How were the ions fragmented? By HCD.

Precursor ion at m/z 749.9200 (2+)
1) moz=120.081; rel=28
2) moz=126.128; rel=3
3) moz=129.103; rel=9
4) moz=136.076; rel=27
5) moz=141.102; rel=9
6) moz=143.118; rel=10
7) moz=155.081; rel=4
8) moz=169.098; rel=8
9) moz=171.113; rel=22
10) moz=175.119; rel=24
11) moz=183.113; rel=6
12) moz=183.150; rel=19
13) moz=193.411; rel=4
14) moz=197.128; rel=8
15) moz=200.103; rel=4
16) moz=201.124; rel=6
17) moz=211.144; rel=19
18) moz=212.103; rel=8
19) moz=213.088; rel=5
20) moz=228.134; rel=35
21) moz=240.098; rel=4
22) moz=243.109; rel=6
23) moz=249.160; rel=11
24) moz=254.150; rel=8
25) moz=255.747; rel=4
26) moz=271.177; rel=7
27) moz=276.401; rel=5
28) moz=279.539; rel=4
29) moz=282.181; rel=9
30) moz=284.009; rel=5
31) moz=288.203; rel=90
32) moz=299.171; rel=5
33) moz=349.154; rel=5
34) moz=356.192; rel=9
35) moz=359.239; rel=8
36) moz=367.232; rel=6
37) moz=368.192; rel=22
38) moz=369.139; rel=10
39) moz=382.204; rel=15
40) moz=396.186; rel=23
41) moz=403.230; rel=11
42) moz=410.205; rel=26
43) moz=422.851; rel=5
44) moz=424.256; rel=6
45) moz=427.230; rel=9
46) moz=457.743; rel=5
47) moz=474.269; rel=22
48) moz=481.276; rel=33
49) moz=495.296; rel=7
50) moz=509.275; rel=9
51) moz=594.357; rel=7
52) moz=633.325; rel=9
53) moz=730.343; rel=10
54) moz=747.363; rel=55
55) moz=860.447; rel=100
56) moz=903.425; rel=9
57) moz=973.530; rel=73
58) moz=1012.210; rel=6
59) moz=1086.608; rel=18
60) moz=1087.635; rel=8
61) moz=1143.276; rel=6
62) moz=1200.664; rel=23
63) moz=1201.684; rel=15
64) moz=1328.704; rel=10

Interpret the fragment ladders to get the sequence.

Converting the precursor at m/z 749.9200 (2+) to neutral mass gives 1497.825 Da.

y ladder (C-terminus first), start = water + proton (19.018):
y1 175.119: +156.101 = R
y2 288.203: +113.084 = L/I
y3 403.230: +115.027 = D
y5 633.325: +230.095 = a gap that could be E + T, or M + V
y6 747.363: +114.038 = N
y7 860.447: +113.084 = L/I
y8 973.530: +113.083 = L/I
y9 1086.608: +113.078 = L/I
y10 1200.664: +114.056 = N
Final y -> MH+: 298.17 = a gap, left open

b fragments, read from the N-terminus, starting with one proton (1.007):
b2 171.113: +170.106 = a gap that could be A + V, or G + L/I
b3 228.134: +57.021 = G
b4 299.171: +71.037 = A

These singly charged ions give only part of the sequence: <gap 170.106>GANLLLN<gap 230.095>DLR. L is written for L/I.

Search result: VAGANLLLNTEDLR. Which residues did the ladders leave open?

- VA: calculated 170.106, observed 170.106
- TE: calculated 230.090, observed 230.095
Calculated mass 1497.815 Da; observed 1497.825 Da.

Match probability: 0.90
What each peak is:
* 143.118 = a2
* 171.113 = b2
* 175.119 = y1
* 200.103 = AGA internal
* 228.134 = b3
* 243.109 = GAN internal
* 271.177 = y2-NH3
* 288.203 = y2
* 299.171 = b4
* 356.192 = GANL internal
* 396.186 = b5-NH3
* 403.230 = y3
* 509.275 = b6-NH3
* 633.325 = y5
* 730.343 = y6-NH3
* 747.363 = y6
* 860.447 = y7
* 973.530 = y8
* 1086.608 = y9
* 1200.664 = y10